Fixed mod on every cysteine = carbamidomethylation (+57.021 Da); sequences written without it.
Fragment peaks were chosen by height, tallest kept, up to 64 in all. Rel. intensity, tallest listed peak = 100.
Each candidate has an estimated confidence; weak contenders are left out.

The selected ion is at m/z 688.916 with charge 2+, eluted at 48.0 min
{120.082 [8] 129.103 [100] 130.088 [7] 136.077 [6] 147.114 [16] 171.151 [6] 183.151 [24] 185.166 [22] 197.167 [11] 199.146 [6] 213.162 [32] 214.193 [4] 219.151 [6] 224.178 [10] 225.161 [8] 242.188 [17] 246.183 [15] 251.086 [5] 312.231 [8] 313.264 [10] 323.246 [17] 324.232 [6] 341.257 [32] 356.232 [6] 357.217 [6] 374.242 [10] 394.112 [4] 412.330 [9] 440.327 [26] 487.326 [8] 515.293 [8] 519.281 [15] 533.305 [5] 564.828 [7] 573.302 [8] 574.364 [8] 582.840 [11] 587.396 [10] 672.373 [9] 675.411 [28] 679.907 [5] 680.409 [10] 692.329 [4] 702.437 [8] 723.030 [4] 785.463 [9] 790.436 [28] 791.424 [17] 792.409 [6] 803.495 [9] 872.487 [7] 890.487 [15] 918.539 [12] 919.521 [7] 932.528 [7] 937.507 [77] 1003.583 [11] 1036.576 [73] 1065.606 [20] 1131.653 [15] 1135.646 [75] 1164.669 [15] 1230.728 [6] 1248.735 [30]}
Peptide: KLVVFDTSLQVK (99%)
Molecular formula: C64H109N15O18; Theoretical neutral mass: 1375.8075 Da; Explained intensity: 76%; Protein: 5'-AMP-activated protein kinase subunit gamma-1 (PRKAG1, P54619); Location: 47-58; Taxon: Homo sapiens; Observed mass: 1375.817 Da; Residues the ladder does not order: none
Interpreted peaks:
120.08,Imm-F
129.10,y1-H2O+
130.09,y1-NH3+
147.11,y1+
171.15,int. VV-CO
185.17,int. LV-CO
199.15,int. VV
213.16,int. LV
214.19,a2+
224.18,b2-H2O+
225.16,b2-NH3+
242.19,b2+
246.18,y2+
312.23,int. LVV
313.26,a3+
323.25,b3-H2O+
324.23,b3-NH3+
341.26,b3+
356.23,y3-H2O+
357.22,y3-NH3+
374.24,y3+
412.33,a4+
440.33,b4+
487.33,y4+
574.36,y5+
587.40,b5+
675.41,y6+
679.91,precursor-H2O++
680.41,precursor-NH3++
785.46,b7-H2O+
790.44,y7+
872.49,b8-H2O+
937.51,y8+
1003.58,b9+
1036.58,y9+
1131.65,b10+
1135.65,y10+
1230.73,b11+
1248.74,y11+

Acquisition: The sample was prepared from Homo sapiens. Peptide fragmentation: HCD.